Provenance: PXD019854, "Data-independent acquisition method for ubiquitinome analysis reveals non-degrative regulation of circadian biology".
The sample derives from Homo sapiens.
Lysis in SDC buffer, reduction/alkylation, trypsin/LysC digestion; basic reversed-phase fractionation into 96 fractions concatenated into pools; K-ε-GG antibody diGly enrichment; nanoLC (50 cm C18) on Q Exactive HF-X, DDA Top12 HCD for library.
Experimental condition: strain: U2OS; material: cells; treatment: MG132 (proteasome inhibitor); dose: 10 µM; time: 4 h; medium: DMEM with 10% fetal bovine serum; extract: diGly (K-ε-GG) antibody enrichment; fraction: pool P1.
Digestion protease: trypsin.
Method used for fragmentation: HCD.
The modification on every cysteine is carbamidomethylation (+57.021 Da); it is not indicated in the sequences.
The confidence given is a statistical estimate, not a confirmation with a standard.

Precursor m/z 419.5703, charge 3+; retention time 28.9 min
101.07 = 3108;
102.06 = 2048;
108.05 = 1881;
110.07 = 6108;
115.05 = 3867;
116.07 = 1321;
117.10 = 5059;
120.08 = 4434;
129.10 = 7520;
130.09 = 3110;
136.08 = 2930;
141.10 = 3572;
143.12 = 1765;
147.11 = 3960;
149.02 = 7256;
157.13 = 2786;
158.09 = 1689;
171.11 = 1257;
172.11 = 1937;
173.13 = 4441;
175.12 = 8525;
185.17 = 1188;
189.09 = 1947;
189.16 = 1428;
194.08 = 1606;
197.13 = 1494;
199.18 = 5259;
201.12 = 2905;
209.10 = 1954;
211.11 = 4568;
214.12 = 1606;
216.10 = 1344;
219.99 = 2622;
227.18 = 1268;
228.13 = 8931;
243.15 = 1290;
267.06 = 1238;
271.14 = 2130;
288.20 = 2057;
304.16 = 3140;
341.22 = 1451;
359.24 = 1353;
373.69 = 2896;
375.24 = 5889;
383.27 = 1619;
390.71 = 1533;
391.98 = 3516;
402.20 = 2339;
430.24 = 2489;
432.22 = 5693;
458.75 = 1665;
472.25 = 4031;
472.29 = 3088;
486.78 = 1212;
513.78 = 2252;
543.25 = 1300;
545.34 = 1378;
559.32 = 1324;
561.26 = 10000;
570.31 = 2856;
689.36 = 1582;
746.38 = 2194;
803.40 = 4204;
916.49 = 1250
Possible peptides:
  VQLLK(gg)EQER, 0.99
Modifications: a diglycine remnant of ubiquitin on K5 | Elemental formula: C53H93N17O18 | Theoretical neutral mass: 1255.6884 Da | Mass error: +0.5 ppm | Cleavages seen: 7 of 8 | Protein: Guanylate-binding protein 1 (GBP1, P32455) | Order not fixed by the main ion series: V1-Q2
Assignments:
y4 561.26
b2 228.13
y1 175.12
y3 432.22
b2-NH3 211.11
y5 803.40
y2 304.16
Imm-Q 101.07
y8-H2O^2 570.31
y5^2 402.20
Imm-E 102.06
y1-NH3 158.09
y6^2 458.75
b3 341.22
y4-H2O 543.25
y6 916.49